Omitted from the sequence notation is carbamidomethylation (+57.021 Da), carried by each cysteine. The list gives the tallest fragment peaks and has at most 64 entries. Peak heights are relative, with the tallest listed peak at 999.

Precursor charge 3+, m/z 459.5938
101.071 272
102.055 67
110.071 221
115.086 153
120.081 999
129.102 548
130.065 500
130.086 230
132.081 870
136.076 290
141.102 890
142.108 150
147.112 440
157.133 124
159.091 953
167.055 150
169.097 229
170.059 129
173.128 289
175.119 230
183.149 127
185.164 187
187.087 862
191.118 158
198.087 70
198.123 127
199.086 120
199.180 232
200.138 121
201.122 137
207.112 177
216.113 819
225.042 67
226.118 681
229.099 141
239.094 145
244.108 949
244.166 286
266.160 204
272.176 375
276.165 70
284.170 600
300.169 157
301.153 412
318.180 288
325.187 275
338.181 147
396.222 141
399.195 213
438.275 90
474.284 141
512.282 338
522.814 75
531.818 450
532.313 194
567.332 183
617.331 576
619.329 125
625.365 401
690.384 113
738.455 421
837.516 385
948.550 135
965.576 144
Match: GWAPQVLILDHK
Conf.: secure
Mods: none; Calculated mass: 1375.7612 Da; Bonds covered: 10 of 11
Fragment ions:
101.071 272 Q immonium
102.055 67 ?
110.071 221 H immonium
115.086 153 ?
120.081 999 ?
129.102 548 y1-18
130.065 500 ?
130.086 230 y1-17
132.081 870 ?
136.076 290 ?
141.102 890 ?
142.108 150 ?
147.112 440 y1
157.133 124 ?
159.091 953 W immonium
167.055 150 ?
169.097 229 ?
170.059 129 ?
173.128 289 ?
175.119 230 ?
183.149 127 ?
185.164 187 ?
187.087 862 ?
191.118 158 ?
198.087 70 ?
198.123 127 ?
199.086 120 ?
199.180 232 ?
200.138 121 ?
201.122 137 ?
207.112 177 ?
216.113 819 a2
225.042 67 ?
226.118 681 ?
229.099 141 ?
239.094 145 ?
244.108 949 b2
244.166 286 ?
266.160 204 y2-18
272.176 375 ?
276.165 70 ?
284.170 600 y2
300.169 157 ?
301.153 412 ?
318.180 288 ?
325.187 275 internal PQV
338.181 147 ?
396.222 141 internal APQV
399.195 213 y3
438.275 90 ?
474.284 141 y8-18^2
512.282 338 y4
522.814 75 y9-18^2
531.818 450 y9^2
532.313 194 ?
567.332 183 y10^2
617.331 576 ?
619.329 125 ?
625.365 401 y5
690.384 113 ?
738.455 421 y6
837.516 385 y7
948.550 135 y8-17
965.576 144 y8

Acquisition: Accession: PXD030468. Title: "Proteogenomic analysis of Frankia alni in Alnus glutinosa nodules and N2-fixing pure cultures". Proteogenomic comparison of the nitrogen-fixing actinobacterium Frankia alni in symbiosis (Alnus glutinosa root nodules, 21 days after inoculation) with nitrogen-replete pure cultures grown on propionate and ammonium. Proteins were quantified by spectral counting to find those more or less abundant in nodules. Pellets lysed in LDS buffer with bead-beating, short SDS-PAGE, single-band in-gel reduction, iodoacetamide alkylation and trypsin digestion. NanoLC C18 60 min gradient on a Q Exactive HF, Top20 data-dependent acquisition, spectral counting. Proteolysis was carried out with trypsin. Instrument for these spectra: Q Exactive HF.